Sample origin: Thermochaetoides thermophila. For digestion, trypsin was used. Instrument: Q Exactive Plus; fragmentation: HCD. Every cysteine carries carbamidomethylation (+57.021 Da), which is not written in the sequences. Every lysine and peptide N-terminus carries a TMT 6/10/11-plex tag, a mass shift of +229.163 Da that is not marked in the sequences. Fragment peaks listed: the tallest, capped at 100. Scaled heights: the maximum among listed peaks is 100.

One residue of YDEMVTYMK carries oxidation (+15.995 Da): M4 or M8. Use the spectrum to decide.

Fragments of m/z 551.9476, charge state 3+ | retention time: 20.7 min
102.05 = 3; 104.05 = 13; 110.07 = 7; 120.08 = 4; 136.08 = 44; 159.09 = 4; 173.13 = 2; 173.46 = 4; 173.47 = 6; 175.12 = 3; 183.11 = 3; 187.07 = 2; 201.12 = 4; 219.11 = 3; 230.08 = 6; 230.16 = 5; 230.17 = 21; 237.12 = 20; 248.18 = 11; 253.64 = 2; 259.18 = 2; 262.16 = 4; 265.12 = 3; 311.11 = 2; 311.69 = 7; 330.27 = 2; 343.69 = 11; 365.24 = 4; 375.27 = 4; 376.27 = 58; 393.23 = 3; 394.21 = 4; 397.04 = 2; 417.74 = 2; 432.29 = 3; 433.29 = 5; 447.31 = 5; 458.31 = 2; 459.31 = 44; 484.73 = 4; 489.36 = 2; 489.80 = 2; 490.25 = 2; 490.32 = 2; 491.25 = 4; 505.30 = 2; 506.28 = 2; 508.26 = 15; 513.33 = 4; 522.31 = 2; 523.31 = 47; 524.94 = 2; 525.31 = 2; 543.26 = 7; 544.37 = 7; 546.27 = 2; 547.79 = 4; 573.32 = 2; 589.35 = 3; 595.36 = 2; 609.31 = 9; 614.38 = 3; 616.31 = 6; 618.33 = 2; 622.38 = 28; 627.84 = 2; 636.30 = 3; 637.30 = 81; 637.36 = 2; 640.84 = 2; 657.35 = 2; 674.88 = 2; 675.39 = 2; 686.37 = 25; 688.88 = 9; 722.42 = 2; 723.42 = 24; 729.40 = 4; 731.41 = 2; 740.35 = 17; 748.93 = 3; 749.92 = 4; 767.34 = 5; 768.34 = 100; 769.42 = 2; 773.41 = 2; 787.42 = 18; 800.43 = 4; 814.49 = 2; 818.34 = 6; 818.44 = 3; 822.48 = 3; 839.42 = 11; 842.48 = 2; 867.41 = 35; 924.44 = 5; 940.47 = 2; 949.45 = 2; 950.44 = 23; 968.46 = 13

It sits on M8: YDEMVTYM[Oxidation]K. The ions y2 at 523.31, b4 at 768.34 and b5 at 867.41 fit M8 and not M4.

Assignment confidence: very high
Matched peaks: 768.34: b4, 637.30: b3, 376.27: y1, 523.31: y2, 136.08: Imm-Y, 459.31: y2-64, 867.41: b5, 622.38: y3-64, 686.37: y3, 723.42: y4-64, 950.44: b6-18, 230.17: cleaved tag, 237.12: internal TY-28, 787.42: y4, 740.35: a4, 508.26: b2, 104.05: Imm-M, 968.46: b6, 343.69: y3^2+, 839.42: a5, 609.31: a3, 311.69: y3-64^2+, 230.16: y2-64^2+, 201.12: internal VT, 365.24: a1, 262.16: y2^2+, 394.21: y4^2+, 393.23: b1, 102.05: Imm-E, 265.12: internal TY, 183.11: internal VT-18, 822.48: y5-64, 173.13: internal VT-28, 546.27: precursor-17^3+, 940.47: a6, 490.25: b2-18, 253.64: y2-17^2+, 506.28: y2-17, 311.11: internal YM[Oxidation]